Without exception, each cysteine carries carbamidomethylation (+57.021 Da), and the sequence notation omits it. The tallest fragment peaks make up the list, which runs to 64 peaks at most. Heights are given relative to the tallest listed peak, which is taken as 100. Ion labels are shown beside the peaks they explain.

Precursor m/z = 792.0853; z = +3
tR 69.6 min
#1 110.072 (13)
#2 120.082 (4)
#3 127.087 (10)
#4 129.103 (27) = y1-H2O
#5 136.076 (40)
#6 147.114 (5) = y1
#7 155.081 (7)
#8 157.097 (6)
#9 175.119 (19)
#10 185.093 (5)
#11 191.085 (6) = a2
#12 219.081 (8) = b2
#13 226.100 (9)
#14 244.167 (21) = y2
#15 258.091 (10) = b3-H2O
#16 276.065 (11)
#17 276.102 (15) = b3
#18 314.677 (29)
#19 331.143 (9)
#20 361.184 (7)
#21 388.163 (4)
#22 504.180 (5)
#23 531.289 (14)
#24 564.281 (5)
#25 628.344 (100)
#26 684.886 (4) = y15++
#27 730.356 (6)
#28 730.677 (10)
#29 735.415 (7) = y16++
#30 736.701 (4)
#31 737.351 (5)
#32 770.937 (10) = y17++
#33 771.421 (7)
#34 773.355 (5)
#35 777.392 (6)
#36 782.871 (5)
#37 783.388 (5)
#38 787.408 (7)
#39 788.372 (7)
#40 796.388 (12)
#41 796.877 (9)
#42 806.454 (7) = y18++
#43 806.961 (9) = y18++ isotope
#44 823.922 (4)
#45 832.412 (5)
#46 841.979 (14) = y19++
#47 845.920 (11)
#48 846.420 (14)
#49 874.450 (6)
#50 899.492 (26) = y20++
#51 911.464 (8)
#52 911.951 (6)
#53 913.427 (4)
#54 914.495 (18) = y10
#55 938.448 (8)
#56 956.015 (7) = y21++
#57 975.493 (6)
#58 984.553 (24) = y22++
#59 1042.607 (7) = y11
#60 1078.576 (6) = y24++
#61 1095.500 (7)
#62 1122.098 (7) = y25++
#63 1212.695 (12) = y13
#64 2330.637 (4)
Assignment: MSGMGLDAAATGVGLKGPSLSASAPK (0.90)
Matched intensity: 35% | Cleavages seen: 16 of 25 | Organism: Pogona vitticeps
Probable co-eluting peptide: CDIDIRKDLYANNVMSGGTTM(ox)YPGIADR [z=4] - y1 175.119, b2 276.065, y3 361.184, b4 504.180, y5 531.289, y6 628.344, y8 938.448

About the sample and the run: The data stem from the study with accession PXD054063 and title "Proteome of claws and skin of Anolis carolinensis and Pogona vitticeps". Organisms in this study: Anolis carolinensis and Pogona vitticeps. Sample details: material: back skin. Proteins were cut into peptides with trypsin. Instrument: Orbitrap Exploris 480 (fragmentation by HCD).